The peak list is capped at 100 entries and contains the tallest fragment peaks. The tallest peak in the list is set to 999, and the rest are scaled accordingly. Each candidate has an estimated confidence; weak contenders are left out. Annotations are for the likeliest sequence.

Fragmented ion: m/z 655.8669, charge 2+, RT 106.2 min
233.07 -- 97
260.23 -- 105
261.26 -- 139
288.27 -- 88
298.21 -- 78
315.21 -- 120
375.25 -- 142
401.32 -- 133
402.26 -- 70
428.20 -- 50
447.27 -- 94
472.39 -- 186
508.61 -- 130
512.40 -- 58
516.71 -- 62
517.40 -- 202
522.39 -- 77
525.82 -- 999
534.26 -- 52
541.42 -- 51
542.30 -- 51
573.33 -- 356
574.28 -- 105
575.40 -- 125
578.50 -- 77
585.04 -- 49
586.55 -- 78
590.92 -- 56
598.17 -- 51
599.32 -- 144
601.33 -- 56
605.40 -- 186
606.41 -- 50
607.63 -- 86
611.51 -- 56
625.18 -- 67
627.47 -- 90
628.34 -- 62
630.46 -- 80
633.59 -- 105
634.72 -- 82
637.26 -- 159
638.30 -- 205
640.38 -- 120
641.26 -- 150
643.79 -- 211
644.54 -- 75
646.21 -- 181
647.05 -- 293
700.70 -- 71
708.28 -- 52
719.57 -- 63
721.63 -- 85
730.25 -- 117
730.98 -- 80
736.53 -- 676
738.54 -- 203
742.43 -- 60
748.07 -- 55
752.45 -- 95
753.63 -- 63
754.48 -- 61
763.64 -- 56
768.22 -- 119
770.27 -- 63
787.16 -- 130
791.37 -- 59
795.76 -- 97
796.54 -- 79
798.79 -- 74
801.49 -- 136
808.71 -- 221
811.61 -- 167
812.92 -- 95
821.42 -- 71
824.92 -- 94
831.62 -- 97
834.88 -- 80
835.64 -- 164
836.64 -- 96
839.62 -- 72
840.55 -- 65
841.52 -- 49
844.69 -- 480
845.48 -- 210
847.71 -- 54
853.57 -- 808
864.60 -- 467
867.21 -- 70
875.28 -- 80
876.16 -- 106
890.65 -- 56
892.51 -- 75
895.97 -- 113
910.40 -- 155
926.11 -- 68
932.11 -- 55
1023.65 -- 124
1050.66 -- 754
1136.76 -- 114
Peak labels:
* 288.27 = y2 +IR
* 401.32 = y3 +I
* 472.39 = y4 +A
* 573.33 = y5 +T
* 736.53 = y6 +Y
* 864.60 = y7 +Q
* 1050.66 = y8 +W
* 525.82 = y8^2
* 261.26 = b2 +IF
* 447.27 = b3 +W
* 575.40 = b4 +Q
* 738.54 = b5 +Y
* 839.62 = b6 +T
* 910.40 = b7 +A
* 1023.65 = b8 +I
* 1136.76 = b9 +I
* 719.57 = y6-NH3
* 821.42 = b6-H2O
* 892.51 = b7-H2O
* 647.05 = parent-H2O^2
* 574.28 = y5 M+1
Proposed peptide: IFWQYTAIIR (firm)
Chemical formula: C65H95N15O14
Calculated mass: 1309.7183 Da
Explained intensity: 38%
Bonds covered: 8 of 9
Protein: Uncharacterized protein SAV1055 (SAV1055, P0A0Q1)
Location: 143-152
Measured neutral mass: 1309.719 Da
Order not shown by the fragments: I1-F2

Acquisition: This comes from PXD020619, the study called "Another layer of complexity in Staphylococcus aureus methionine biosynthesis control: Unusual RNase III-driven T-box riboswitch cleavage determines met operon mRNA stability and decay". The origin of the sample is Staphylococcus aureus subsp. aureus str. Newman. Conditions of this sample: strain: Newman; material: cells; medium: chemically defined medium without methionine; treatment: methionine addition after methionine deprivation; dose: 10 mM methionine; time: 240 min after methionine addition; method: Orbitrap Elite, label-free. Enzyme: trypsin. Precursor fragmentation: CID. Fragments were measured at unit resolution, so match them within 0.5 m/z.